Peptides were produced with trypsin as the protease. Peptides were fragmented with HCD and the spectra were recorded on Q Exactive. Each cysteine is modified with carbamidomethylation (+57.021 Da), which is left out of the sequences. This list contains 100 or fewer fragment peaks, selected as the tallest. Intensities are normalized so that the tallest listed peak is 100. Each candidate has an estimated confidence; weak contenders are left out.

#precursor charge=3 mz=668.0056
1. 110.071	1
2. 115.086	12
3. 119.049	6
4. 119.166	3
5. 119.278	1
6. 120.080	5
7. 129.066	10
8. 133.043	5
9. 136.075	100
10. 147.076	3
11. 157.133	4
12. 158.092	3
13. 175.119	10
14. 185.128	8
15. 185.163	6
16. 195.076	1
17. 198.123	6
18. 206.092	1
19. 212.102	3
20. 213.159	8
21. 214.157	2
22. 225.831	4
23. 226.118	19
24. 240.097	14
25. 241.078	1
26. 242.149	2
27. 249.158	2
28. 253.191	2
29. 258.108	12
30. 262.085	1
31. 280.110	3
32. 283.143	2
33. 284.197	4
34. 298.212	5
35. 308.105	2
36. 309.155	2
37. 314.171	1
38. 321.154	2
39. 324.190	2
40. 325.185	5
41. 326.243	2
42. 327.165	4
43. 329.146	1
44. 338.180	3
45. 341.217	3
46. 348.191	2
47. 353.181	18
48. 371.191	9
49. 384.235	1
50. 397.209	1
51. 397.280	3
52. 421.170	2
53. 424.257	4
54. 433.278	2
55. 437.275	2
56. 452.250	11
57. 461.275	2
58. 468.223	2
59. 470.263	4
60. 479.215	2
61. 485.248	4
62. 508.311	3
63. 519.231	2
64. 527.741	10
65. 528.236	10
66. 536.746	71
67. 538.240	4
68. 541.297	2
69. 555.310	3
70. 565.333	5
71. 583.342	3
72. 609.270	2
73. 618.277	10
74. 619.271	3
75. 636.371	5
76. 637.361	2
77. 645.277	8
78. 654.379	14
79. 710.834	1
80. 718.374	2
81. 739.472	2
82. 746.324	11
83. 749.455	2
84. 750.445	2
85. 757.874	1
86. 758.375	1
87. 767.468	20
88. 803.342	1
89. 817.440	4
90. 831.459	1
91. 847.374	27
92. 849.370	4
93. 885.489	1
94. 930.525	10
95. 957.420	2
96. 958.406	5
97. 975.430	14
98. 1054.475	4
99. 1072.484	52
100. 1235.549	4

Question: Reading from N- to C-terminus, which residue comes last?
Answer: R = arginine.

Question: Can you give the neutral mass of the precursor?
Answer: From (m/z − 1.00728) × 3 we get 2000.995 Da.

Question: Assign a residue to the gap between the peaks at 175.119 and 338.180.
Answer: The residue mass of tyrosine (Y) is 163.063, which matches the gap of 163.061.

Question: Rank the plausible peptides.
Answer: EQLVLALYPQTTCFYR (near certain)

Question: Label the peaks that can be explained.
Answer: 120.080 = imm. F | 133.043 = imm. C(cam) | 136.075 = imm. Y | 157.133 = LA-CO internal | 158.092 = y1-NH3 | 175.119 = y1 | 185.128 = LA internal | 185.163 = LV-CO internal | 198.123 = PQ-CO internal | 213.159 = LV internal | 226.118 = PQ internal | 240.097 = b2-H2O | 241.078 = b2-NH3 | 242.149 = QL internal | 258.108 = b2 | 262.085 = TC internal | 280.110 = CF-CO internal | 284.197 = VLA internal | 298.212 = LAL internal | 308.105 = CF internal | 309.155 = PQT-H2O internal | 321.154 = y2-NH3 | 326.243 = LVL internal | 327.165 = PQT internal | 338.180 = y2 | 341.217 = QLV internal | 348.191 = ALY internal | 353.181 = b3-H2O | 371.191 = b3 | 397.280 = LVLA internal | 452.250 = b4-H2O | 461.275 = LALY internal | 468.223 = y3-NH3 | 470.263 = b4 | 479.215 = y7-H2O++ | 485.248 = y3 | 527.741 = y8-H2O++ | 528.236 = y8-NH3++ | 536.746 = y8++ | 565.333 = b5-H2O | 583.342 = b5 | 609.270 = y9-H2O++ | 618.277 = y9++ | 636.371 = b6-H2O | 645.277 = y4 | 654.379 = b6 | 739.472 = a7 | 746.324 = y5 | 749.455 = b7-H2O | 757.874 = y12-H2O++ | 758.375 = y12-H2O++ iso1 | 767.468 = b7 | 847.374 = y6 | 930.525 = b8 | 957.420 = y7-H2O | 958.406 = y7-NH3 | 975.430 = y7 | 1054.475 = y8-H2O | 1072.484 = y8 | 1235.549 = y9

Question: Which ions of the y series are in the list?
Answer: y1, y2, y3, y4, y5, y6, y7, y8 and y9.

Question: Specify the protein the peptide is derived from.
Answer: SAGA-associated factor 29 (SGF29, Q96ES7), residues 231 to 246.

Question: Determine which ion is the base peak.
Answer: The ion imm. Y gives the peak at m/z 136.075; it corresponds to the immonium ion of tyrosine.